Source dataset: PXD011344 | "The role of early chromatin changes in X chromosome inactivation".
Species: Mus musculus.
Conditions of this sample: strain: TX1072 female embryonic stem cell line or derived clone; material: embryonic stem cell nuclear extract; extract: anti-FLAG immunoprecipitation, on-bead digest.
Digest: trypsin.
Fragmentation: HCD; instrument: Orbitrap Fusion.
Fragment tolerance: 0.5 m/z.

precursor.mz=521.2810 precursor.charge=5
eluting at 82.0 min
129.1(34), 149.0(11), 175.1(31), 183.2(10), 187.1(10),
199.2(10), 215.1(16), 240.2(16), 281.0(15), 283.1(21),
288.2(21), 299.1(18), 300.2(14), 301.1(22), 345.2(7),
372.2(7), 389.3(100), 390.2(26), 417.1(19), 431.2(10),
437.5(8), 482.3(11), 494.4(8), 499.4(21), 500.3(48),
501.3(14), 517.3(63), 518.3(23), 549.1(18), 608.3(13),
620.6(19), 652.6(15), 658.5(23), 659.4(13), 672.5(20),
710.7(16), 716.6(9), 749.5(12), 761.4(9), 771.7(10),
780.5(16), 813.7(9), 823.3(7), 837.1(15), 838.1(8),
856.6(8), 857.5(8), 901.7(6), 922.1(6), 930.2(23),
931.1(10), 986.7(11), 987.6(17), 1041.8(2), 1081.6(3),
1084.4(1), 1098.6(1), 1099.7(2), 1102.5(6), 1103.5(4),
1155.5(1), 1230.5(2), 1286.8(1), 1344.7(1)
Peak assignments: 175.1 is y1, 288.2 is y2, 389.3 is y3, 517.3 is y4, 761.4 is b6, 987.6 is b8, 494.4 is b8²⁺, 1102.5 is b9, 672.5 is b11²⁺, 780.5 is b13²⁺, 837.1 is b14²⁺, 901.7 is b15²⁺, 930.2 is b16²⁺, 620.6 is b16³⁺, 658.5 is b17³⁺, 372.2 is y3-NH3, 499.4 is y4-H2O, 1099.7 is y19-H2O²⁺, 240.2 is b2-H2O, 857.5 is b7-NH3, 771.7 is b13-H2O²⁺, 500.3 is y4-NH3 or b4-H2O, 390.2 is y3 M+1, 1103.5 is b9 M+1
Candidate peptides:
#1 KEEMDKLLDKISELEGNLQTLR	99%
Modifications: none | Formula: C111H192N30O39S | Calculated mass: 2601.3684 Da | Precursor error: +0.1 ppm | Matched intensity: 54% | Backbone bonds with an ion: 13 of 21 | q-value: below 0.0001 | From protein: Neurabin-2 (Ppp1r9b, Q6R891) | Species: Mus musculus